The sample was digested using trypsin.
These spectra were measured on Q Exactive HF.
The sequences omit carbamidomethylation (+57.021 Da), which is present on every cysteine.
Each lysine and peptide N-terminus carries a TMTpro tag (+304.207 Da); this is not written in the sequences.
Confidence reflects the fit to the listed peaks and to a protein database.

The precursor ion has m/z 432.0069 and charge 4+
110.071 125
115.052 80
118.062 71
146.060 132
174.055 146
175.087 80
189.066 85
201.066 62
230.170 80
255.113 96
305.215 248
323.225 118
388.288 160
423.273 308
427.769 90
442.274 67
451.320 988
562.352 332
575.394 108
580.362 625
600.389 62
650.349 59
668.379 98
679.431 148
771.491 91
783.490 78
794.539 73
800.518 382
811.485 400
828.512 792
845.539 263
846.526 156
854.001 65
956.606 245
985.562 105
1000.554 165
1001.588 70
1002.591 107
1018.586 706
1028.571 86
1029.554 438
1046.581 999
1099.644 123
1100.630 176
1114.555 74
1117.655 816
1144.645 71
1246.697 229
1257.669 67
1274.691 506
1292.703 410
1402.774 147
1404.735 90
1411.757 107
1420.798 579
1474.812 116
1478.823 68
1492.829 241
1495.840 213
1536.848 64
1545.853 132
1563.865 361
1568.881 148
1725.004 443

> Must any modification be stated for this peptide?
Reportable modification: yes; dioxidation on W6.

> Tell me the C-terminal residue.
Lysine [K].

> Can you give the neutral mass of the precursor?
Subtract 1.00728 from the m/z and multiply the result by 4: 1723.998 Da.

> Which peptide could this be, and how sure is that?
RRPGGW[Dioxidation]VEK
Certainty: fairly high

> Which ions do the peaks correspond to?
451.320 = y1, 580.362 = y2, 679.431 = y3, 771.491 = b4, 828.512 = b5, 1046.581 = b6, 1274.691 = b8, 562.352 = y2-H2O, 1246.697 = y8-H2O, 600.389 = b2-NH3, 811.485 = b5-NH3, 1028.571 = b6-H2O, 1029.554 = b6-NH3, 1257.669 = b8-NH3, 800.518 = a5, 1018.586 = a6, 1725.004 = precursor, 305.215 = whole tag

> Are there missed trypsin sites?
Yes; the enzyme missed 1, after R1.